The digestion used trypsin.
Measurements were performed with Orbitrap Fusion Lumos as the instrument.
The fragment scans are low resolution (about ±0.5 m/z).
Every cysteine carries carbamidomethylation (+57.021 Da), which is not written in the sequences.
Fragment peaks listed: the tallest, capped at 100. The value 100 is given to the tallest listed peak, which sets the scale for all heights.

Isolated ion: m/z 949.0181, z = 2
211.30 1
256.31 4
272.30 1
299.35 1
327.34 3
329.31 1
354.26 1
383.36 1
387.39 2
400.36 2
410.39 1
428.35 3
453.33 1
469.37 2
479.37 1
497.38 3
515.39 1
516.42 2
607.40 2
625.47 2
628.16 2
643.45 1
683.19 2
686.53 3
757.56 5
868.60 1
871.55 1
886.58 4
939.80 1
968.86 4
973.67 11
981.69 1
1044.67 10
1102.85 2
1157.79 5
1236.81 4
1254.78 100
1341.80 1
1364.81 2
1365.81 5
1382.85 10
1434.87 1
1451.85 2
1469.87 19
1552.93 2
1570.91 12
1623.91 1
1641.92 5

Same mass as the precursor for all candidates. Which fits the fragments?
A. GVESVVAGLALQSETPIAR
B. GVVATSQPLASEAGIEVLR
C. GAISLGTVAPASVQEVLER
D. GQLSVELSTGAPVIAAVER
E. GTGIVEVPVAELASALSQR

GVVATSQPLASEAGIEVLR (B). A count of matched b and y ions gives 2 for A, 19 for B, 3 for C, 2 for D and 4 for E.

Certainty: 90%
Peaks accounted for: 256.31 (b3) | 327.34 (b4) | 387.39 (y3) | 410.39 (b5-H2O) | 428.35 (b5) | 497.38 (b6-H2O) | 515.39 (b6) | 516.42 (y4) | 625.47 (b7-H2O) | 643.45 (b7) | 686.53 (y6) | 757.56 (y7) | 886.58 (y8) | 973.67 (y9) | 1044.67 (y10) | 1157.79 (y11) | 1236.81 (y12-H2O) | 1254.78 (y12) | 1365.81 (y13-NH3) | 1382.85 (y13) | 1451.85 (y14-H2O) | 1469.87 (y14) | 1552.93 (y15-H2O) | 1570.91 (y15) | 1641.92 (y16)